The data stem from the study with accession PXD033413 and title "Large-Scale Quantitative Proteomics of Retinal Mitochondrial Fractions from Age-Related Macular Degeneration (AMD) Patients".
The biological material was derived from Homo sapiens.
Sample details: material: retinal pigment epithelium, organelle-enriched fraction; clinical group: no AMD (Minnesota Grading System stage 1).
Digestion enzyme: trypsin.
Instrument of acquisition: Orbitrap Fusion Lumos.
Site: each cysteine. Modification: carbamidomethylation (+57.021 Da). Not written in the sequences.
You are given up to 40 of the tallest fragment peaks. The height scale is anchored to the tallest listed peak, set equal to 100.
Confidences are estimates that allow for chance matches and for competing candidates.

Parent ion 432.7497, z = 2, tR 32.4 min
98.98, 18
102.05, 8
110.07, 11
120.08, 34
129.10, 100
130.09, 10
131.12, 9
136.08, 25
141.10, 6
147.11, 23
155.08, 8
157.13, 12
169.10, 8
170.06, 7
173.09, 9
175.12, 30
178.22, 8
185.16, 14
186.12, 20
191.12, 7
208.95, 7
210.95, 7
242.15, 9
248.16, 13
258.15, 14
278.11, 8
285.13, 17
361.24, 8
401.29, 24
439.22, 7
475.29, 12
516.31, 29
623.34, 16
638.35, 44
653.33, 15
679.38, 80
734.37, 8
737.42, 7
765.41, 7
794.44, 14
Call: GKYDLLR
Confidence: fair
Peak identities:
- 175.12: y1
- 401.29: y3
- 516.31: y4
- 679.38: y5
- 186.12: b2
- 169.10: b2-NH3
- 136.08: immonium Y